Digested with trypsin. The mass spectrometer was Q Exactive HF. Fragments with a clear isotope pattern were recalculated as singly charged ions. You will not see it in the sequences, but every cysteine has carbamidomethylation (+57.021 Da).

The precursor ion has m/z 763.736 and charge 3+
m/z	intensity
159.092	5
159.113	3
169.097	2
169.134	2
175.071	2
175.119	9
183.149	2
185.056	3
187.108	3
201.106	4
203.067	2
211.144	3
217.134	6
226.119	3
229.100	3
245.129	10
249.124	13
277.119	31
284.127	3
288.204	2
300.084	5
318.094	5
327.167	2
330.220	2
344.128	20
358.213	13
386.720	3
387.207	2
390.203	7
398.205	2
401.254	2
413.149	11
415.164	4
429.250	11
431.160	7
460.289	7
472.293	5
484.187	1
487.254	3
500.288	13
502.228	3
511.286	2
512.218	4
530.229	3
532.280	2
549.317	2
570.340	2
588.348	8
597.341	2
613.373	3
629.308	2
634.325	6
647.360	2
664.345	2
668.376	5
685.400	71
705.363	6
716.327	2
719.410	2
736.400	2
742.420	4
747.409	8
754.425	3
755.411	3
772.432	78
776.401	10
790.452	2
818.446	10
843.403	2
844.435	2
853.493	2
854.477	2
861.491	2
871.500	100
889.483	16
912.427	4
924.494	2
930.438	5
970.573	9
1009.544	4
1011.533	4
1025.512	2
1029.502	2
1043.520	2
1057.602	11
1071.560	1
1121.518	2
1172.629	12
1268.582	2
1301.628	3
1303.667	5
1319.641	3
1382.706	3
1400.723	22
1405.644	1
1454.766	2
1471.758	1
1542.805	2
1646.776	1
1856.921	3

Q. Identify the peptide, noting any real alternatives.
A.
  FELPFLAAPMDSVVSPQTAIR, probability 0.99

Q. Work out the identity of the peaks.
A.
- int(SV-CO), 159.113
- int(AP), 169.097
- int(DS-CO), 175.071
- y(1), 175.119
- int(LP-CO), 183.149
- int(DS-H2O), 185.056
- int(SV), 187.108
- int(PM-CO), 201.106
- int(DS), 203.067
- int(LP), 211.144
- int(PF-CO), 217.134
- int(PQ), 226.119
- int(PM), 229.100
- int(PF), 245.129
- a(2), 249.124
- b(2), 277.119
- y(2), 288.204
- int(PQT), 327.167
- int(PMD), 344.128
- int(LPF), 358.213
- y(7)++, 386.720
- b(3), 390.203
- int(PQTA), 398.205
- int(APMD), 415.164
- int(PFLA), 429.250
- int(PMDS), 431.160
- y(4), 460.289
- b(4), 487.254
- int(PFLAA), 500.288
- int(PQTAI), 511.286
- int(PMDSV), 530.229
- y(5)-H2O, 570.340
- y(5), 588.348
- int(PFLAAP), 597.341
- b(5), 634.325
- y(6)-NH3, 668.376
- y(6), 685.400
- a(6), 719.410
- b(6), 747.409
- y(7)-H2O, 754.425
- y(7)-NH3, 755.411
- y(7), 772.432
- a(7), 790.452
- b(7), 818.446
- y(8)-H2O, 853.493
- y(8)-NH3, 854.477
- a(8), 861.491
- y(8), 871.500
- b(8), 889.483
- y(9), 970.573
- y(10), 1057.602
- y(20)++, 1071.560
- y(11), 1172.629
- b(12)-H2O, 1301.628
- y(12), 1303.667
- b(12), 1319.641
- y(13)-H2O, 1382.706
- y(13), 1400.723
- y(14), 1471.758
- y(15), 1542.805

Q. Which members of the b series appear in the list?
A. b2, b3, b4, b5, b6, b7, b8 and b12.

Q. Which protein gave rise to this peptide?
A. Oxidoreductase (SRIMR7_22680, A0ABY3Z624), residues 46 to 66.

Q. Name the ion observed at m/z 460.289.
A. The ion y(4) accounts for m/z 460.289: the last 4 residues (TAIR), charge 1+.